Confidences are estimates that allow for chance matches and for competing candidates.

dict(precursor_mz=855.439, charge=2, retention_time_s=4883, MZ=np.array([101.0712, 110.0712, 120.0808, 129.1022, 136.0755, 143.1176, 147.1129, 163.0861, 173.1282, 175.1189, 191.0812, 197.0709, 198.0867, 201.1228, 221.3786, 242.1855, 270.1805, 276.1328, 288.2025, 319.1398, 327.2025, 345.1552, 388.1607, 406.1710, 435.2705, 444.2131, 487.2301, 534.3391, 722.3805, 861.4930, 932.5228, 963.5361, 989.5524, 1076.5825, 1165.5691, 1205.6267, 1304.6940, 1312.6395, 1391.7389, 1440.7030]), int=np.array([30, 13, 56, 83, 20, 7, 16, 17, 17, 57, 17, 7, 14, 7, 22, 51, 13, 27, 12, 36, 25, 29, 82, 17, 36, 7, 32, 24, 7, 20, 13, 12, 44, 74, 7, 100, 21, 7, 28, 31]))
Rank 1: [+43.0058]-FQSVESGANNVVFIR
Reliability: 90%
Mods: carbamylation on the N-terminus; Formula: C75H116N22O24; Calculated monoisotopic mass: 1708.8533 Da; Matched intensity: 61%; Cleavages seen: 12 of 14; Protein match: THUMP domain-containing protein 1 (THUMPD1, Q9NXG2); Protein positions: 117-131
Peak annotations: y1 (175.1189), y2 (288.2025), y3 (435.2705), y4 (534.3391), y7 (861.4930), y8 (932.5228), y9 (989.5524), y10 (1076.5825), y11 (1205.6267), y12 (1304.6940), b1 (191.0812), b2 (319.1398), b3 (406.1710), b3-H2O (388.1607), b4-H2O (487.2301), a1 (163.0861), Imm-Q (101.0712), Imm-F (120.0808)

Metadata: The analysed material came from Homo sapiens. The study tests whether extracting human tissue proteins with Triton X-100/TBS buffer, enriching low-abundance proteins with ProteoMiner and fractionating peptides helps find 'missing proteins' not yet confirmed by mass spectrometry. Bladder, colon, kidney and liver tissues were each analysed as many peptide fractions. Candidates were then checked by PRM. Enzymatic digestion was performed using trypsin. Which fragmentation method? HCD.